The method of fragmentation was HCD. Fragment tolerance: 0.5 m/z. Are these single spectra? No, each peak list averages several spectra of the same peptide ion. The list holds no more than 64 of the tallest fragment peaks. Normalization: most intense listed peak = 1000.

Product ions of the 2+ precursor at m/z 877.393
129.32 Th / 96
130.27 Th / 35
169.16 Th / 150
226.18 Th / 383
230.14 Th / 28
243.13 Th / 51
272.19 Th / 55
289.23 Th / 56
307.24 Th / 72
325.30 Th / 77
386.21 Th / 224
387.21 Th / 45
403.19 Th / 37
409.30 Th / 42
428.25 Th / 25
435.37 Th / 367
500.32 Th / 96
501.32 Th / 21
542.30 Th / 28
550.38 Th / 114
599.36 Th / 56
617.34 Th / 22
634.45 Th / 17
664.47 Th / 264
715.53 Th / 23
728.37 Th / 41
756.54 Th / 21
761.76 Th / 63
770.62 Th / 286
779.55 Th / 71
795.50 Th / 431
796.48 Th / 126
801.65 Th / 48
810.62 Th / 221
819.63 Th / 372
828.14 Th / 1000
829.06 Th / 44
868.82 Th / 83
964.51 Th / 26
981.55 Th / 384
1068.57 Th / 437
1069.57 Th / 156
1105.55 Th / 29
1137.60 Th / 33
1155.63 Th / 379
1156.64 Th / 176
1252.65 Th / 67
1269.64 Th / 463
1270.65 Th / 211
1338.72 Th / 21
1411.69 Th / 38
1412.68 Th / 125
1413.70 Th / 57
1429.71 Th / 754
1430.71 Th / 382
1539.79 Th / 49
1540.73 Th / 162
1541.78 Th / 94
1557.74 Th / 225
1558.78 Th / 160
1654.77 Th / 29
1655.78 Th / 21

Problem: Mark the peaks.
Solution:
435.37 y3 +FIR
550.38 y4 +D
664.47 y5 +N
795.50 y6 +M
981.55 y7 +W
1068.57 y8 +S
1155.63 y9 +S
1269.64 y10 +N
1429.71 y11 +C[+57.0215]
715.53 y11++
1557.74 y12 +Q
779.55 y12++
1654.77 y13 +P
828.14 y13++
325.30 b3 +VPQ
599.36 b5 +C[+57.0215]N
964.51 y7-NH3
1137.60 y9-H2O
1252.65 y10-NH3
1411.69 y11-H2O
1412.68 y11-NH3
1539.79 y12-H2O
1540.73 y12-NH3
770.62 y12-H2O++
307.24 b3-H2O
169.16 a2
796.48 y6 M+1
1069.57 y8 M+1
1156.64 y9 M+1
1270.65 y10 M+1
1413.70 y11-NH3 M+1
1430.71 y11 M+1
1541.78 y12-NH3 M+1
1558.78 y12 M+1
1655.78 y13 M+1

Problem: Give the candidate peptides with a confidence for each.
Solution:
* VPQC[+57.0215]NSSWMNDFIR - 0.99